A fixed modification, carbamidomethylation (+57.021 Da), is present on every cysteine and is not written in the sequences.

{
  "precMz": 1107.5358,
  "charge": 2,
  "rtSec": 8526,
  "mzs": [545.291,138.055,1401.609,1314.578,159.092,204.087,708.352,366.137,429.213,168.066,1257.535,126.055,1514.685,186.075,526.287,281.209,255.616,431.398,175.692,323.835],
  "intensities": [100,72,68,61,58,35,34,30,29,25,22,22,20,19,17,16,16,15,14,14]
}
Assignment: LEWVATISGGGGNTYYPDSVK, 0.90
Chemical formula: C100H148N24O33
Theoretical neutral mass: 2213.0641 Da
Precursor error: -3.2 ppm
Intensity explained: 54%
Cleavages seen: 6 of 20
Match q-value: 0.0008
From protein: Immunoglobulin heavy variable 5-9 (Ighv5-9, A0A075B5Q2)
Location: 64-84
Species: Mus musculus
Peaks accounted for: W immonium at 159.092, b3 at 429.213, y5 at 545.291, y6 at 708.352, y13 at 1314.578, y14 at 1401.609, y15 at 1514.685

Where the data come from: Organism of origin: Mus musculus. The sample: material: cerebrospinal fluid; time: adult. Proteins were cut into peptides with trypsin. Spectra were recorded on Q Exactive using HCD fragmentation.